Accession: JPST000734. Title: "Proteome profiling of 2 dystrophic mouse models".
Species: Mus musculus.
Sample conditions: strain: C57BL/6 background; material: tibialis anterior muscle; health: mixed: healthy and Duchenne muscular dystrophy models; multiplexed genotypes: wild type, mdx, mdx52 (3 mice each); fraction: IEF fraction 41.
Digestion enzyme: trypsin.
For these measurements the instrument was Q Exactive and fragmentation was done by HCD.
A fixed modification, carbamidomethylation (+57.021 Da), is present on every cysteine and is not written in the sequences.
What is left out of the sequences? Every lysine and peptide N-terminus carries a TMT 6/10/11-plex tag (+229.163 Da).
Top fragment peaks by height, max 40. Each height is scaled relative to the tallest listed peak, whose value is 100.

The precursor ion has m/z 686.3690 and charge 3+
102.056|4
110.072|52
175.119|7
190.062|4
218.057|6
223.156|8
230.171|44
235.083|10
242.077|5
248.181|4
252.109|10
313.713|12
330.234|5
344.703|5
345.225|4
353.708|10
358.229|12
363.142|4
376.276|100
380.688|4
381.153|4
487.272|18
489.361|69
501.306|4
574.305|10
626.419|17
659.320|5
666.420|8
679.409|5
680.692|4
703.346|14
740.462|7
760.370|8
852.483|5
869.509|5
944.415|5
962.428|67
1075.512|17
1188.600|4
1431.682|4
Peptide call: QESEGSDLLENHIK
Conf.: almost certain
Lower-ranked matches: nothing close
Mods: only the fixed ones | Chemical formula: C82[13C]8H147N21[15N]2O31 | Monoisotopic mass: 2056.0842 Da | Precursor error: +0.5 ppm | Backbone bonds with an ion: 12 of 13 | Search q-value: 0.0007 | Precursor neutral mass: 2056.085 Da | Order not fixed by the main ion series: S6-D7
Marked peaks: 102.056 imm. E, 110.072 imm. H, 230.171 whole tag, 252.109 int NH, 313.713 y3++, 330.234 a1+, 358.229 b1+, 363.142 int ENH-H2O, 376.276 y1+, 381.153 int ENH, 487.272 b2+, 489.361 y2+, 574.305 b3+, 626.419 y3+, 680.692 precursor-NH3+++, 703.346 b4+, 740.462 y4+, 760.370 b5+, 852.483 y5-NH3+, 869.509 y5+, 944.415 b7-H2O+, 962.428 b7+, 1075.512 b8+, 1188.600 b9+, 1431.682 b11+